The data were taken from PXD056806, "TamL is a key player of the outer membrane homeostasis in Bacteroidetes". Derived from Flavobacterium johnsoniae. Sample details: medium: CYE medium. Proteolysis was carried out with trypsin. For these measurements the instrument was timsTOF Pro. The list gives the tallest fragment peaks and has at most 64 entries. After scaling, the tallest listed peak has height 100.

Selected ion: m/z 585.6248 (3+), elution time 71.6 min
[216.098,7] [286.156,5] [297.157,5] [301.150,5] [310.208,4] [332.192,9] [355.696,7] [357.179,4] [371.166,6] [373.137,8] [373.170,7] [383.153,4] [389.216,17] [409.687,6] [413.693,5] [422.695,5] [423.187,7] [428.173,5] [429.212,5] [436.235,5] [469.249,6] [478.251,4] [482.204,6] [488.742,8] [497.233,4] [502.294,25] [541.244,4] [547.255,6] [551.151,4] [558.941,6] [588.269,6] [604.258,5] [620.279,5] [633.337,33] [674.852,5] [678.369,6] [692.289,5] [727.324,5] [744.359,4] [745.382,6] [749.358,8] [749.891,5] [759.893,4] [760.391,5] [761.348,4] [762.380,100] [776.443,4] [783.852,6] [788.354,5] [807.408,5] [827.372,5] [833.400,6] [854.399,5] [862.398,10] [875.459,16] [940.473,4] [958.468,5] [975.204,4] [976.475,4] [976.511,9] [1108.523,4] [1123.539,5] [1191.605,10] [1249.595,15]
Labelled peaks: y7 762.380 | y6 633.337 | y5 502.294 | y4 389.216 | y8 875.459 | y11 1191.605 | b8-H2O 862.398 | y3 332.192 | y9 976.511 | NT internal 216.098 | LEN internal 357.179 | b7-H2O 761.348
Candidates, best first:
1) GYTLENTTIEMLGNAK [confident]
Modifications: none
Formula: C75H123N19O27S
Theoretical neutral mass: 1753.8557 Da
Error: -1.8 ppm
Intensity explained: 46%
Cleavages seen: 8 of 15
Species: Flavobacterium johnsoniae